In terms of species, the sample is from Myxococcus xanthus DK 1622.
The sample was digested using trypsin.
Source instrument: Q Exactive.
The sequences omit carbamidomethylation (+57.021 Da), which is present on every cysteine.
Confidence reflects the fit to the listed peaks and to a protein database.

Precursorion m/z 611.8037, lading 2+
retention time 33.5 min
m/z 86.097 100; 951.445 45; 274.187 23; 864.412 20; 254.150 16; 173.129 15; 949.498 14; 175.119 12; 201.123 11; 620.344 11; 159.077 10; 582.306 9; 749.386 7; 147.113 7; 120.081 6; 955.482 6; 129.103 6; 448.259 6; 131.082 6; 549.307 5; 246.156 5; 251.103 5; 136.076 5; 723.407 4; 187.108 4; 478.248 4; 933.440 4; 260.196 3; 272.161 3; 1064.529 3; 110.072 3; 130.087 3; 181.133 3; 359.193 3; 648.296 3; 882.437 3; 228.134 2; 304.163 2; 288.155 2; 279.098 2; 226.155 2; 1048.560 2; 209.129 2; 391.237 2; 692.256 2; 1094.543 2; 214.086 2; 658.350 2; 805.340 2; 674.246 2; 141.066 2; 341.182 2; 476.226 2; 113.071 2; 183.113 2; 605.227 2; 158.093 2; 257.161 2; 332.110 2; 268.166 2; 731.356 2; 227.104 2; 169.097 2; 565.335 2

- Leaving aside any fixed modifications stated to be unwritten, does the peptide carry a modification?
  Yes, the following: deamidation on N5.

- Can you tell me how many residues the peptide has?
  12 amino acid residues.

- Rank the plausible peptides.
  ASISN(+0.98)EATGMIK
Assignment confidence: very strong

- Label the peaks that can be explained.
    86.097 imm L/I
  951.445 y9+
  864.412 y8+
  254.150 b3-H2O+
  173.129 SI-CO internal
  201.123 SI internal
  620.344 y6+
  159.077 b2+
  749.386 y7+
  147.113 y1+
  129.103 y1-H2O+
  448.259 y4+
  131.082 a2+
  549.307 y5+
  933.440 y9-H2O+
  260.196 y2+
  272.161 b3+
  1064.529 y10+
  130.087 y1-NH3+
  359.193 b4+
  288.155 SIS internal
  391.237 y3+
  141.066 b2-H2O+
  341.182 b4-H2O+
  476.226 y9++
  183.113 SI-H2O internal
  332.110 SN(+0.98)E internal

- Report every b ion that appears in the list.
  b2, b3 and b4.